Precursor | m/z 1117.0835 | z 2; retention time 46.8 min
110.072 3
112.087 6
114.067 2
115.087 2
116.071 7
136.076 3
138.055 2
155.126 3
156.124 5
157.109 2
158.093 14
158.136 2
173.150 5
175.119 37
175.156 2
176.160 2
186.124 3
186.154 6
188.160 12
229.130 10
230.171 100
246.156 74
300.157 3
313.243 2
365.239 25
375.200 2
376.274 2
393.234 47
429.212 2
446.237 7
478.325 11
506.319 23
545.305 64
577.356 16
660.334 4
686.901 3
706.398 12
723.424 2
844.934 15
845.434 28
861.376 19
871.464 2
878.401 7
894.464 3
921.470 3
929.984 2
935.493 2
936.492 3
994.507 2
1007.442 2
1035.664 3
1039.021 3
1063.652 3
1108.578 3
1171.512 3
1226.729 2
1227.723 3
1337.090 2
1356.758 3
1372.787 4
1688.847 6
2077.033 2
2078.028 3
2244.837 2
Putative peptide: (tmt)-YLAEK(tmt)YEW(diox)DVAEAR
Chance of being right: 90%
Elemental formula: C96[13C]8H155N21[15N]2O31
Error: +2.5 ppm
Matched intensity: 85%
From protein: Elongation factor 2 (Eef2, P58252)
Residues: 634-647
Observed mass: 2232.152 Da
Stretches of unproven order: none
Peaks accounted for:
y1 175.12
y2 246.16
y3 375.20
y4 446.24
y5 545.31
y6 660.33
y7 878.40
y8 1007.44
b1 393.23
b2 506.32
b3 577.36
b4 706.40
b5 1063.65
b6 1226.73
b9 1688.85
b9++ 844.93
b10++ 894.46
b11++ 929.98
b12++ 994.51
y1-H2O 157.11
y1-NH3 158.09
y2-NH3 229.13
y4-NH3 429.21
y7-NH3 861.38
b11-NH3++ 921.47
a1 365.24
a2 478.33
a5 1035.66
precursor-NH3++ 1108.58
int VAE 300.16
imm R-NH3 112.09
imm Y 136.08
tag ion 230.17
b9++ isotope 845.43
b6 isotope 1227.72

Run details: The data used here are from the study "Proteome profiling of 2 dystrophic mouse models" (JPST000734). The material is from Mus musculus. Cleavage enzyme: trypsin. These are HCD spectra acquired on Q Exactive.